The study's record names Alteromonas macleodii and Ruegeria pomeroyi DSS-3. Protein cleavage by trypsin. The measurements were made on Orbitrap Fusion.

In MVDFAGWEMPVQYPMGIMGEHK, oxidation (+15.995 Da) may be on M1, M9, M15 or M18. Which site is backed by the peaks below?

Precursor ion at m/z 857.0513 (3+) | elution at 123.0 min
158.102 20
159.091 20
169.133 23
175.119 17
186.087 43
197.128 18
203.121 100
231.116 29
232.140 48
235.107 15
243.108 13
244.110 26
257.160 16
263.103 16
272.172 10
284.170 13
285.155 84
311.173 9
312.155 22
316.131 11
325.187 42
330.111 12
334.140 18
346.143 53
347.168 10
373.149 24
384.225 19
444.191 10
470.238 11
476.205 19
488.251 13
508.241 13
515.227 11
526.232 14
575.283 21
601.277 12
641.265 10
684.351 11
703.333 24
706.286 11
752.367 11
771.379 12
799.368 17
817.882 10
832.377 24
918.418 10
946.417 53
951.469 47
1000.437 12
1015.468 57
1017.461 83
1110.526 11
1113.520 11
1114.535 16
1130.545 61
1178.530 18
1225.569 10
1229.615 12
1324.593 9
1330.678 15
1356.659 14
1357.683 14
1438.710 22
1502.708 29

Agreement with y5 at 601.277 and y7 at 771.379 is found for M15 but not for M18. On the basis of y12++ at 703.333, y9 at 1015.468 and y13 at 1502.708, the site that fits is M15, not M9. Take b2 at 231.116, b3 at 346.143 and y9 at 1015.468: this evidence fits M15 and not M1. The site turns out to be M15: MVDFAGWEMPVQYPM(ox)GIMGEHK.

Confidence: 0.99
Peak labels: 284.170: y2 | 470.238: y4 | 601.277: y5 | 771.379: y7 | 918.418: y8 | 1015.468: y9 | 508.241: y9++ | 1178.530: y10 | 703.333: y12++ | 1502.708: y13 | 231.116: b2 | 346.143: b3 | 951.469: y9-CH4SO | 1114.535: y10-CH4SO | 1438.710: y13-CH4SO | 203.121: a2 | 325.187: internal PVQ | 334.140: internal DFA | 373.149: internal GWE | 444.191: internal AGWE | 488.251: internal PVQY | 159.091: imm W
Probable second peptide in the scan: NAVVNWDPVDMTVLANEQVEDGR [z=3] - 175.119: y1 | 186.087: b2 | 232.140: y2 | 285.155: b3 | 347.168: y3 | 384.225: b4 | 684.351: b6 | 799.368: b7 | 832.377: y7 | 946.417: y8 | 1017.461: y9 | 1110.526: b10 | 1130.545: y10 | 1229.615: y11